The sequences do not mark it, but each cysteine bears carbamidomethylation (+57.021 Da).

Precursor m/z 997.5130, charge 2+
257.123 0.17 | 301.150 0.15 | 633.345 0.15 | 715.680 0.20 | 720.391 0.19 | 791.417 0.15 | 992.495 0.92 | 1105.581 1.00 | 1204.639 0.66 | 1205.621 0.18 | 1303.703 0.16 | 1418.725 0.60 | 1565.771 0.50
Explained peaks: 257.123 -> int QQ, 301.150 -> b3, 633.345 -> y6, 720.391 -> y7, 791.417 -> y8, 992.495 -> y10, 1105.581 -> y11, 1204.639 -> y12, 1303.703 -> y13, 1418.725 -> y14, 1565.771 -> y15
Rank 1: TAQQFDVVISNASSTQGIK (secure)
Modifications: none
Chemical formula: C85H140N24O31
Matched intensity: 92%
From protein: RgtB, orf1, pac genes for regulator of gtfB, hypothetical protein, protein antigen c (Q84J33)
Location: 350-368
Neutral mass: 1993.011 Da
Order not fixed by the main ion series: T1-Q3, S10-N11, S14-K19

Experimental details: The sample material stems from Streptococcus mutans serotype C. Sample details: material: cytoplasmic membrane; medium: Terleckyj defined medium; genotype: srtA deletion. The sample was digested using trypsin. MS instrument: Q Exactive HF.